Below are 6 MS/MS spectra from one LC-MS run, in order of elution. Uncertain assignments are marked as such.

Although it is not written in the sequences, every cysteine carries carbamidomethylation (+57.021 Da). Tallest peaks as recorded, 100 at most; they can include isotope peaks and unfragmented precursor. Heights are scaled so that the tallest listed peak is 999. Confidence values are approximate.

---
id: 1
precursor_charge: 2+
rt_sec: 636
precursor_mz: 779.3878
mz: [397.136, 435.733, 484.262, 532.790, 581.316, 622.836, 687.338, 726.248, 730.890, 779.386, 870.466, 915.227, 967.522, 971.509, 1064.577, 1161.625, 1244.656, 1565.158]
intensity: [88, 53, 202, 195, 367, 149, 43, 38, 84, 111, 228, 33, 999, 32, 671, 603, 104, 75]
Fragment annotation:
y8^2	435.73
y9^2	484.26
y10^2	532.79
y11^2	581.32
y12-H3PO4^2	622.84
parent^2	779.39
y8	870.47
y9	967.52
y10	1064.58
y11	1161.63
y12-H3PO4	1244.66
Suggested sequence: SKT(+79.97)PPPPPQTAQTK, probability 85%
Monoisotopic mass: 1556.7600 Da; Share of listed intensity explained: 90%; Bonds covered: 4 of 13

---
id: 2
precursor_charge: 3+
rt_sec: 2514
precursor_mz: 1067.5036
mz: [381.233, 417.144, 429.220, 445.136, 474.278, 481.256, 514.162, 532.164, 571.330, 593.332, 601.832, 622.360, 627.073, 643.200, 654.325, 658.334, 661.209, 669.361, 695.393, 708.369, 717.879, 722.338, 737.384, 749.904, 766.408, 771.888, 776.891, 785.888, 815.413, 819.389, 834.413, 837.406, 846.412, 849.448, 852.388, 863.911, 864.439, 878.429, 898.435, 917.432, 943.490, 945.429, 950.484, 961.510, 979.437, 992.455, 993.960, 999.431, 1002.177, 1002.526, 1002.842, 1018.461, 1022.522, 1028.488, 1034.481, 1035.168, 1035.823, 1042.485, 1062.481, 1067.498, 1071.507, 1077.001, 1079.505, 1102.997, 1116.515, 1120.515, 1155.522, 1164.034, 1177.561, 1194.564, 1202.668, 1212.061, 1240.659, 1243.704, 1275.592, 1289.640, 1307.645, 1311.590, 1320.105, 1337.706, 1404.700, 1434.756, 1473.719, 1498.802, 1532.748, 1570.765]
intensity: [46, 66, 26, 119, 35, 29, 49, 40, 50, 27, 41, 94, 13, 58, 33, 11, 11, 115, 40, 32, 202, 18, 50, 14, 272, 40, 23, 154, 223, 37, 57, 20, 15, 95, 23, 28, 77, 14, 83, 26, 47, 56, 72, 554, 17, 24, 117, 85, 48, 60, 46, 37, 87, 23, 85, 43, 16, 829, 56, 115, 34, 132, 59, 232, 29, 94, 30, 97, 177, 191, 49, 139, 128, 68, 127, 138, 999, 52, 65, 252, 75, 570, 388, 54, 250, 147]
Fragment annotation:
y9^2	481.26
b5	593.33
b11^2	654.33
y13-H3PO4^2	669.36
b6	708.37
y14-H3PO4^2	717.88
y15-H3PO4^2	766.41
b14-H3PO4^2	785.89
y15^2	815.41
b7-H2O	819.39
b15-H3PO4^2	834.41
b7	837.41
y8	864.44
y17-H3PO4^2	898.44
y9-H2O	943.49
b8	950.48
y9	961.51
b18-NH3^2	1028.49
y27^3	1034.48
parent^3	1067.50
b19-H3PO4^2	1071.51
y20-H3PO4^2	1077.00
b19^2	1120.52
b10	1194.56
y12-H3PO4	1240.66
b11-H2O	1289.64
b11	1307.65
y13-H3PO4	1337.71
b12	1404.70
y14-H3PO4	1434.76
b13-H3PO4	1473.72
y14	1532.75
b14-H3PO4	1570.77
Suggested sequence: VKEVHDELEDLPS(+79.97)PPPPLS(+79.97)PPPTTSPHK, probability 90%
Monoisotopic mass: 3199.4880 Da; Share of listed intensity explained: 60%; Bonds covered: 12 of 27

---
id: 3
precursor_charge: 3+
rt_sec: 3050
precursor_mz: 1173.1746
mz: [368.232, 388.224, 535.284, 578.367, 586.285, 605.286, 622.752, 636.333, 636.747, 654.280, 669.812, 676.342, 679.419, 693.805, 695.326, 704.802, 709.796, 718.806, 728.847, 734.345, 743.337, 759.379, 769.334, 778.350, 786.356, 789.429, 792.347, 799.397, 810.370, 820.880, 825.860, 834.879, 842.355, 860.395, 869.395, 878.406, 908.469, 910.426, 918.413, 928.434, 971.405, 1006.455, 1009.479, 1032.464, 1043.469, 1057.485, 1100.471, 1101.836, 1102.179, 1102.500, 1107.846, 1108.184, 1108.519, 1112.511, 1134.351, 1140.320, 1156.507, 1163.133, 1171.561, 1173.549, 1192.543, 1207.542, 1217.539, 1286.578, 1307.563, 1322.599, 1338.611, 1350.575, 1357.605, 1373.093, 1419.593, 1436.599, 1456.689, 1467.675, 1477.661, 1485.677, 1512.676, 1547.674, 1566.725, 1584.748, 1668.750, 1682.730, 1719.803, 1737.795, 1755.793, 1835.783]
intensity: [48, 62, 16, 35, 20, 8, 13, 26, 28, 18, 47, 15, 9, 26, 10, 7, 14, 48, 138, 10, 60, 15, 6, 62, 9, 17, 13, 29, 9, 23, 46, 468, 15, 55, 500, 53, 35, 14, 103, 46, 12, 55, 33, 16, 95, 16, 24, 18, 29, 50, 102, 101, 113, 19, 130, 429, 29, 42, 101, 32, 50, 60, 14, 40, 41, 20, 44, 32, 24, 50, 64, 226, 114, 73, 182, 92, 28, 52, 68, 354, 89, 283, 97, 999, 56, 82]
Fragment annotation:
b4-H3PO4	368.23
y4	388.22
y5	535.28
b6-H3PO4	578.37
y10^2	586.29
b12-H3PO4^2	605.29
y6	636.33
b12^2	654.28
b13-H3PO4^2	669.81
b6	676.34
b7-H3PO4	679.42
b13-H2O^2	709.80
b13^2	718.81
y13^2	728.85
b14-H3PO4^2	743.34
b7-H2O	759.38
y14^2	786.36
b14^2	792.35
y7	799.40
y15-H3PO4^2	820.88
y16-H3PO4^2	869.40
b9-H3PO4	908.47
y8-H2O	910.43
y8	928.43
b9	1006.46
y18-H2O^2	1032.46
y9	1043.47
y10	1171.56
b11	1192.54
y22-H3PO4^2	1207.54
y11	1286.58
b12	1307.56
b13-H3PO4	1338.61
b13-NH3	1419.59
b13	1436.60
y13	1456.69
y27-H3PO4^2	1477.66
b14-H3PO4	1485.68
b15-H3PO4	1584.75
b15	1682.73
y16-H3PO4	1737.80
y16	1835.78
Suggested sequence: VKAS(+79.97)PITNDGEDEFVPS(+79.97)DGLDKDEYTFSPGK, probability 99%
Monoisotopic mass: 3516.4899 Da; Share of listed intensity explained: 60%; Bonds covered: 17 of 30

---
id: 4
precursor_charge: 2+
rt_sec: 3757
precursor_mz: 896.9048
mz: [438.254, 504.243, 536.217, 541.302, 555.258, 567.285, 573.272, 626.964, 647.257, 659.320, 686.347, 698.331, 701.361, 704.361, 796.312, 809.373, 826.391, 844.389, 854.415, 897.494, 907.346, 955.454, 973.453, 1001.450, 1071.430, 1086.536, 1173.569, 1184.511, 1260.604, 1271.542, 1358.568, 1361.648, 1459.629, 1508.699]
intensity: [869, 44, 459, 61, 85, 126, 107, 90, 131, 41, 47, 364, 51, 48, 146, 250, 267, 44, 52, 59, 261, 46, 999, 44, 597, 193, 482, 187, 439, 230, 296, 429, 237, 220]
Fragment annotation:
y4-H3PO4	438.25
b5-H2O	504.24
y4	536.22
y5-H3PO4	567.29
y5-H2O	647.26
y6-H3PO4	698.33
b7-H2O	704.36
y6	796.31
y7-H3PO4	826.39
y14-H2O^2	844.39
y7-NH3	907.35
y8-H3PO4	973.45
y8	1071.43
y9-H3PO4	1086.54
y10-H3PO4	1173.57
y9	1184.51
y11-H3PO4	1260.60
y10	1271.54
y11	1358.57
y12-H3PO4	1361.65
y12	1459.63
y13-H3PO4	1508.70
Suggested sequence: SVFTSSLFQMEPS(+79.97)PR, probability 99%
Monoisotopic mass: 1791.7903 Da; Share of listed intensity explained: 88%; Bonds covered: 7 of 14

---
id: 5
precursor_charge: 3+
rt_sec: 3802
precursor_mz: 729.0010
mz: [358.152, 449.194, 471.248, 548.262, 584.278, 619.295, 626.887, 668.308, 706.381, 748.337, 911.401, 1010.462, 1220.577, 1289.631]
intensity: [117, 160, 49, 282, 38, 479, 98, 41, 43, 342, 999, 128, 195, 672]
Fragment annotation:
y3	449.19
b4	471.25
y4	548.26
y5	619.30
y6	748.34
y7	911.40
y8	1010.46
y11-H3PO4	1289.63
Suggested sequence: EVELPTEPS(+79.97)LVYEAVCNR, probability 85%; else EVELPT(+79.97)EPSLVYEAVCNR, probability 5%
Monoisotopic mass: 2183.9810 Da; Share of listed intensity explained: 85%; Bonds covered: 7 of 17

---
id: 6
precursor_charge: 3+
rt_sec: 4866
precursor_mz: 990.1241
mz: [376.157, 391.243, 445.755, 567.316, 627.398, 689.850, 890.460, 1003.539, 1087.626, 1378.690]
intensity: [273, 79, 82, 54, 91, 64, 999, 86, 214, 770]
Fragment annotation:
y5	567.32
y12^2	689.85
y8	890.46
y9	1003.54
y12	1378.69
Suggested sequence: FFAGS(+79.97)QEPMATFPVPYDLPPELYGSK, probability 30%; else FFAGSQEPMAT(+79.97)FPVPYDLPPELYGSK, probability 25%

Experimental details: The sample analysed here came from Homo sapiens. Conditions of this sample: strain: P31/FUJ; material: acute myeloid leukaemia cell line cells; health: acute myeloid leukaemia; treatment: cytarabine; dose: 2 µM; time: 24 h; extract: phosphopeptide enrichment (TiO2). Proteins were cut into peptides with trypsin. Spectra were acquired on Q Exactive.